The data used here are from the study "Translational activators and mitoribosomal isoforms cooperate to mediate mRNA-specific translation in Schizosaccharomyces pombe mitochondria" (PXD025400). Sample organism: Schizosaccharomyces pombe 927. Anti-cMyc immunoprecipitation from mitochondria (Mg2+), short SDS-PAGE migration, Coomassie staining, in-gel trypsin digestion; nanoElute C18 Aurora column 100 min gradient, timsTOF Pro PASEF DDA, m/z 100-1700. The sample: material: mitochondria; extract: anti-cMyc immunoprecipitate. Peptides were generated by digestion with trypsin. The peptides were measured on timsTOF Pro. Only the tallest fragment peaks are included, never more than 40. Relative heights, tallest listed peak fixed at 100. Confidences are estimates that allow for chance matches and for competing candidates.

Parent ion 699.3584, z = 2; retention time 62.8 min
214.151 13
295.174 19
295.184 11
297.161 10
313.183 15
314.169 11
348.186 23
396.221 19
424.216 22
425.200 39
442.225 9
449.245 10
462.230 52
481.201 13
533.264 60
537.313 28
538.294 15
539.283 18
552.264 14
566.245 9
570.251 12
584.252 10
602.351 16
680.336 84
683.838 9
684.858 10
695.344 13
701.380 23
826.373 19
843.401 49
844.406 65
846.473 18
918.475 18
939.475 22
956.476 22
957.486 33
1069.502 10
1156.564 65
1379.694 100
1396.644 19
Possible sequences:
* QLAEIYFANSNK (99%)
Calculated monoisotopic mass: 1396.6987 Da; Bonds covered: 8 of 11; Species: Schizosaccharomyces pombe; Residues the ladder does not order: Q1-L2, S10-K12
Explained peaks: 348.186 (y3 +SNK) | 462.230 (y4 +N) | 533.264 (y5 +A) | 680.336 (y6 +F) | 843.401 (y7 +Y) | 956.476 (y8 +I) | 1156.564 (y10 +AE) | 313.183 (b3 +QLA) | 442.225 (b4 +E) | 826.373 (y7-NH3) | 939.475 (y8-NH3) | 295.174 (b3-H2O) | 424.216 (b4-H2O) | 425.200 (b4-NH3) | 537.313 (b5-H2O) | 538.294 (b5-NH3) | 918.475 (b8-H2O) | 214.151 (a2) | 314.169 (int. LAE)